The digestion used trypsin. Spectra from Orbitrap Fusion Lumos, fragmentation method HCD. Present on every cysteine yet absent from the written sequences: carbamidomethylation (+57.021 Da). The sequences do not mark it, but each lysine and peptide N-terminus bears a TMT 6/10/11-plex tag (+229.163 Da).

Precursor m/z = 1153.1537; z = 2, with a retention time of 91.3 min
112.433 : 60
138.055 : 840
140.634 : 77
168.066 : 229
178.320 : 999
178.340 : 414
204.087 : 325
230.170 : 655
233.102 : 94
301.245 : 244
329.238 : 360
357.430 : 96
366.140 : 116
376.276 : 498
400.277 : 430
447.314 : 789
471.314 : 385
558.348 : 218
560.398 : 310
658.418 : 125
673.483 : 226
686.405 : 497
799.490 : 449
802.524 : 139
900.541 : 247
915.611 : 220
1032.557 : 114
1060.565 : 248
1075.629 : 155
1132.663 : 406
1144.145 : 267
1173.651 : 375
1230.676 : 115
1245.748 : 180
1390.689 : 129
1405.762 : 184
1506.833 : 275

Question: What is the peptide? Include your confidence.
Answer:
#1 VAASQLTCLGCLELIAK, probability 99%

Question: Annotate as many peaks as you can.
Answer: 376.276 y(1) | 447.314 y(2) | 560.398 y(3) | 673.483 y(4) | 802.524 y(5) | 915.611 y(6) | 1132.663 y(8) | 1245.748 y(9) | 1506.833 y(11) | 329.238 b(1) | 400.277 b(2) | 471.314 b(3) | 558.348 b(4) | 686.405 b(5) | 799.490 b(6) | 900.541 b(7) | 1060.565 b(8) | 1173.651 b(9) | 1230.676 b(10) | 301.245 a(1) | 1144.145 precursor-H2O++ | 230.170 whole tag

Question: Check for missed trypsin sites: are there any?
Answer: No site was missed.